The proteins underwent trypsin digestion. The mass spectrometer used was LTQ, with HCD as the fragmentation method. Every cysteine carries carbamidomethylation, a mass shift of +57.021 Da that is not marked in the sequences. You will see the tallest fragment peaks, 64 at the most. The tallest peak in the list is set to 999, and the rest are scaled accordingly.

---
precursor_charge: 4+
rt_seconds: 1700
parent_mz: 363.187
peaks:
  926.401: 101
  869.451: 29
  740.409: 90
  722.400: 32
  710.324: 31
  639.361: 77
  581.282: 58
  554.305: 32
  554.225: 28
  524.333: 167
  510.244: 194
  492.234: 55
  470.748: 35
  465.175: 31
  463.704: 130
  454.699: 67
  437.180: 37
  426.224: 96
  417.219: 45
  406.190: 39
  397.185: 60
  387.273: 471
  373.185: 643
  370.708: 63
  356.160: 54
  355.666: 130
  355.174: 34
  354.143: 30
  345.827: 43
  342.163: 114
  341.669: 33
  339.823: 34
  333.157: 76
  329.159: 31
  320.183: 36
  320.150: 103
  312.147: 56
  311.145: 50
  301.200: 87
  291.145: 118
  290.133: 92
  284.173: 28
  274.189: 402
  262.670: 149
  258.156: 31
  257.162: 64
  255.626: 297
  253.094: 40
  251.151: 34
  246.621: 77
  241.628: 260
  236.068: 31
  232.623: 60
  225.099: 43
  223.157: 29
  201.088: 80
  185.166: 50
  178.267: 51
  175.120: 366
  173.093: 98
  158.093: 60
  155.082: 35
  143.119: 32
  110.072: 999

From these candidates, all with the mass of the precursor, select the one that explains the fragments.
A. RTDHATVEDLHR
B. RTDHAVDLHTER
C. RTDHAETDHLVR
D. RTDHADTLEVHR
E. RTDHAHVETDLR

(C)
Matching the b and y ions to the spectrum gives 10 for A, 9 for B, 22 for C, 9 for D and 9 for E.

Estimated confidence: very high
Fragment annotation:
- imm(H), 110.072
- b3, 373.185
- y3, 387.273
- y2, 274.189
- y1, 175.120
- b4²⁺, 255.626
- b4, 510.244
- y4, 524.333
- y4²⁺, 262.670
- b6²⁺, 355.666
- b8²⁺, 463.704
- b5²⁺, 291.145
- b8, 926.401
- int AE-CO, 173.093
- y7-H2O²⁺, 426.224
- y6, 740.409
- int AE, 201.088
- b4-H2O²⁺, 246.621
- y5, 639.361
- b8-H2O²⁺, 454.699
- y2-NH3, 257.162
- y6²⁺, 370.708
- y1-NH3, 158.093
- b7-H2O²⁺, 397.185
- b5, 581.282
- b4-H2O, 492.234
- b3-NH3, 356.160
- int DH-CO, 225.099
- int DH, 253.094
- b7²⁺, 406.190
- y5²⁺, 320.183
- y8²⁺, 470.748
- b3-H2O, 355.174
- int HL, 251.151
- y6-H2O, 722.400
- b2, 258.156
- b6, 710.324
- int TDH, 354.143
- y7, 869.451
- int HL-CO, 223.157